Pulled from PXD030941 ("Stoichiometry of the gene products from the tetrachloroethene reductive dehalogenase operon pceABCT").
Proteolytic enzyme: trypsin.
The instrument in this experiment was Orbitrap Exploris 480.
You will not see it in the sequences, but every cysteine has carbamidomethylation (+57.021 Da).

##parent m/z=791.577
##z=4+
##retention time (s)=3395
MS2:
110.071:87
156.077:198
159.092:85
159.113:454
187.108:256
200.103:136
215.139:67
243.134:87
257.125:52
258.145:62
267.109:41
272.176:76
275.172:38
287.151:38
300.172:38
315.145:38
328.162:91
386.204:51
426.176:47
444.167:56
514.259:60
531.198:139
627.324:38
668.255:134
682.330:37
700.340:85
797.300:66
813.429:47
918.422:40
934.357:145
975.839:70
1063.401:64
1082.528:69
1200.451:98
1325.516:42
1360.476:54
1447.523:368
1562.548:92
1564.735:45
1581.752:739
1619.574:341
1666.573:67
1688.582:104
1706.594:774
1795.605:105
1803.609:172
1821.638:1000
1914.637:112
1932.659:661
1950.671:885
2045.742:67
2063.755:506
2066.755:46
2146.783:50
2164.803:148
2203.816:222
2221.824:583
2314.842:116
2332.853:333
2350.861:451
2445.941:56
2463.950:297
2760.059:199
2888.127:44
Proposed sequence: SVAQQWLEGTLEDSGDSCHEHEHSCQH, 99%
Elemental formula: C128H187N41O50S2
Matched intensity: 88%
Stretches of unproven order: S1-V2, S17-C18, C25-Q26
Matched peaks: y1 = 156.077, y3 = 444.167, y4 = 531.198, y5 = 668.255, y6 = 797.300, y7 = 934.357, y8 = 1063.401, y9 = 1200.451, y11 = 1447.523, y12 = 1562.548, y13 = 1619.574, y14 = 1706.594, y15 = 1821.638, y16 = 1950.671, y16²⁺ = 975.839, y17 = 2063.755, y18 = 2164.803, y19 = 2221.824, y20 = 2350.861, y21 = 2463.950, y22²⁺ = 1325.516, b2 = 187.108, b3 = 258.145, b4 = 386.204, b5 = 514.259, b6 = 700.340, b7 = 813.429, y2-NH3 = 267.109, y14-H2O = 1688.582, y15-H2O = 1803.609, y16-H2O = 1932.659, y17-H2O = 2045.742, y18-H2O = 2146.783, y19-H2O = 2203.816, y20-H2O = 2332.853, y21-H2O = 2445.941, y23-H2O = 2760.059, y24-H2O = 2888.127, b6-H2O = 682.330, b10-H2O = 1082.528, a2 = 159.113, int. AQ = 200.103, int. TL = 215.139, int. LE = 243.134, int. QQ = 257.125, int. WL-CO = 272.176, int. QW-CO = 287.151, int. WL = 300.172, int. QW = 315.145, int. AQQ = 328.162, immonium H = 110.071, immonium W = 159.092